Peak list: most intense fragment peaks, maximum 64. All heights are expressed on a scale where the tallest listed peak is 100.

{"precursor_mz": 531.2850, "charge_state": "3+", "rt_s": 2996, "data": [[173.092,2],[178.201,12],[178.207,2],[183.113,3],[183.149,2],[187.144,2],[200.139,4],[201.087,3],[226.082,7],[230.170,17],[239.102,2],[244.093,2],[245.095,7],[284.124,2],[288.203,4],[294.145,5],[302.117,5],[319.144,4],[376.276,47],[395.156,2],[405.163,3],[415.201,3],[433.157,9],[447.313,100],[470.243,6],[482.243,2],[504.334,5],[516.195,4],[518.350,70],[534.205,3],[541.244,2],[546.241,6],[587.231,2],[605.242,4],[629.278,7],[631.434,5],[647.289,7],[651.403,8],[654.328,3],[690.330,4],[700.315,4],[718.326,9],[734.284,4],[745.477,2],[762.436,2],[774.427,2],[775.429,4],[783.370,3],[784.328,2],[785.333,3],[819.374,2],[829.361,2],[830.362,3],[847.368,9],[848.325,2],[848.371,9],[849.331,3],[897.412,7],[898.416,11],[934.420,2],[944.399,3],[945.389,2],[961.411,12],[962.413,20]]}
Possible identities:
  LPM[+15.9949]GMTAENLAAK[+229.1629] (fairly high, 85%)
  LPMGM[+15.9949]TAENLAAK[+229.1629] (very low, 10%)
The doubt is over which residue is modified.
Mods: oxidation on M3 and a TMT 6/10/11-plex tag on K13
Precursor mass error: +1.2 ppm
Intensity explained: 74%
Backbone bonds with an ion: 9 of 12
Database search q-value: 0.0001
Organism: Mus musculus
Measured neutral mass: 1590.833 Da
Peaks accounted for, assuming the first: 173.092: int(TA), 183.149: a2, 201.087: int(AE), 226.082: int(EN-H2O), 230.170: whole tag, 244.093: int(EN), 245.095: int(PM[+15.9949]), 302.117: int(PM[+15.9949]G), 376.276: y1, 415.201: b4, 433.157: int(PM[+15.9949]GM), 447.313: y2, 482.243: b5-CH4SO, 518.350: y3, 534.205: int(PM[+15.9949]GMT), 546.241: b5, 605.242: int(PM[+15.9949]GMTA), 629.278: b6-H2O, 631.434: y4, 647.289: b6, 654.328: b7-CH4SO, 690.330: a7, 700.315: b7-H2O, 718.326: b7, 745.477: y5, 783.370: b8-CH4SO, 819.374: a8, 829.361: b8-H2O, 847.368: b8, 848.371: b8 M+1, 897.412: b9-CH4SO, 961.411: b9

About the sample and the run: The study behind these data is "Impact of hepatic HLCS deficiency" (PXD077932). The biological source of the sample is Mus musculus. Experimental condition: run type: fraction series; material: liver; genotype: Hlcs floxed; time: 24 h fasted; tmt mix: eGFP-injected control and iCre-injected Hlcs liver knockout; fraction: 15. enzyme=trypsin. Which instrument and fragmentation? Orbitrap Fusion Lumos and HCD.